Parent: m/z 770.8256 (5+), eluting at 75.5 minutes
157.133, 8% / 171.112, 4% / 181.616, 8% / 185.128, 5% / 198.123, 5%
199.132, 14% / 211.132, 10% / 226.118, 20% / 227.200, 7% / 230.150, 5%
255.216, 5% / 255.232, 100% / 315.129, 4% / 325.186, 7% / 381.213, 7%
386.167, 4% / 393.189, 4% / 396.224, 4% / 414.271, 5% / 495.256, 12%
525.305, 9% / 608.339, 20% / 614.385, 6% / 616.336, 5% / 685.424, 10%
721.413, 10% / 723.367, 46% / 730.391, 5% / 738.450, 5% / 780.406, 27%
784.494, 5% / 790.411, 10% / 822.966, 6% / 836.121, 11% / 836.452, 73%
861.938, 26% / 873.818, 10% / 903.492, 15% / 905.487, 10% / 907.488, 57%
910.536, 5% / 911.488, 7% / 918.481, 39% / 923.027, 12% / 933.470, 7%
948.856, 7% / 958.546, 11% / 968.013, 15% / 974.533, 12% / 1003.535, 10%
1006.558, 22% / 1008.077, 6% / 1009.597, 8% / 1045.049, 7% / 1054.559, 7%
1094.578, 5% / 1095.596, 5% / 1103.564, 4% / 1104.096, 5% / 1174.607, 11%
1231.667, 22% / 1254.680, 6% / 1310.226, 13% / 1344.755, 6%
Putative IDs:
  GQEAKLYLAAEKQEYIVATVTKAIPQVALDLNFSK | 99%
Mods: none
Molecular formula: C176H285N43O53
Error: -0.3 ppm
Bond coverage: 21 of 34
Protein: 39 kDa FK506-binding nuclear protein (Fkbp39, P54397)
Observed mass: 3849.092 Da
Annotated peaks:
  381.213 y3
  495.256 y4
  608.339 y5
  723.367 y6
  836.452 y7
  907.488 y8
  1006.558 y9
  1231.667 y11
  616.336 y11^2+
  1344.755 y12
  822.966 y15^2+
  923.027 y17^2+
  958.546 y18^2+
  1008.077 y19^2+
  315.129 b3
  386.167 b4
  790.411 b7
  903.492 b8
  974.533 b9
  1174.607 b11
  780.406 b14^2+
  861.938 b15^2+
  918.481 b16^2+
  968.013 b17^2+
  1003.535 b18^2+
  836.121 b23^3+
  1310.226 b24^2+
  873.818 b24^3+
  948.856 b26^3+
  1045.049 b19-H2O^2+
  1094.578 b20-H2O^2+
  157.133 internal-LA-CO
  171.112 internal-VA
  185.128 internal-LA
  198.123 internal-PQ-CO
  226.118 internal-PQ
  230.150 internal-TK
  325.186 internal-PQV
  396.224 internal-PQVA
  414.271 internal-TKAI

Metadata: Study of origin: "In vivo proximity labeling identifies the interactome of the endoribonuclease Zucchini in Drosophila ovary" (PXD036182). Species of origin: Drosophila melanogaster. The sample: material: ovary; extract: streptavidin-enriched biotinylated peptides. Digest: trypsin. The measurements used Orbitrap Eclipse as the mass spectrometer and HCD for fragmentation.